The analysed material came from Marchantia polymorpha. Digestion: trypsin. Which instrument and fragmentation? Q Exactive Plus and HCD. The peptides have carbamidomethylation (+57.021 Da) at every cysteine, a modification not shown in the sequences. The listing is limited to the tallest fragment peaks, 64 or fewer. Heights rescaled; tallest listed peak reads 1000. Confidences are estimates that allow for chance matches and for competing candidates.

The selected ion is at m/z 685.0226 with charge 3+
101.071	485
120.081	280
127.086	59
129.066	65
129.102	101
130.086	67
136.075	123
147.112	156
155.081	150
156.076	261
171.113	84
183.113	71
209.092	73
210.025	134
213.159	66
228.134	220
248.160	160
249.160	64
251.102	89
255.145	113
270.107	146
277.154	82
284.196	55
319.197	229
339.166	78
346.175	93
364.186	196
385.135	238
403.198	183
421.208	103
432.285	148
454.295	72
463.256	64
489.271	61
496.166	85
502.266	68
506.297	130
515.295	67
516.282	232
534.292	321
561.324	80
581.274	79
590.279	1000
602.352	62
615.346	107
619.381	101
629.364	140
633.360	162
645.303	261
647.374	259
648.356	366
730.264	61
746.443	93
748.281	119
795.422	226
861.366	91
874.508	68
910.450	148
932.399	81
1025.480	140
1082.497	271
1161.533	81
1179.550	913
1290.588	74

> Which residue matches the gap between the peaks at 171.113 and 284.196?
Peak-to-peak difference 113.083; matches leucine or isoleucine (L/I), residue mass 113.084.

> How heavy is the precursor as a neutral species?
It is 2052.046 Da, since (m/z − 1.00728) × 3 gives that value.

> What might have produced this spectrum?
IGLSYLVQPGDDFSEIATK
Estimated confidence: 0.99

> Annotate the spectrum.
* 101.07 = imm. Q
* 120.08 = imm. F
* 127.09 = int. PG-CO
* 129.10 = y1-H2O
* 130.09 = y1-NH3
* 136.08 = imm. Y
* 147.11 = y1
* 155.08 = int. PG
* 171.11 = b2
* 213.16 = int. LV
* 228.13 = int. VQ
* 248.16 = y2
* 249.16 = int. YL-CO
* 251.10 = int. SY
* 270.11 = int. PGD
* 277.15 = int. YL
* 284.20 = b3
* 319.20 = y3
* 346.18 = int. LSY-H2O
* 364.19 = int. LSY
* 385.14 = int. PGDD
* 421.21 = int. GLSY
* 432.29 = y4
* 463.26 = int. SYLV
* 506.30 = a5
* 516.28 = b5-H2O
* 534.29 = b5
* 561.32 = y5
* 581.27 = y11-H2O++
* 590.28 = y11++
* 619.38 = a6
* 629.36 = b6-H2O
* 645.30 = y12-H2O++
* 647.37 = b6
* 648.36 = y6
* 746.44 = b7
* 795.42 = y7
* 874.51 = b8
* 910.45 = y8
* 1025.48 = y9
* 1082.50 = y10
* 1161.53 = y11-H2O
* 1179.55 = y11
* 1290.59 = y12-NH3

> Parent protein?
Uncharacterized protein (Mp_5g22430, A0AAF6BL43), residues 186 to 204; number of other genes with the same peptide: 1.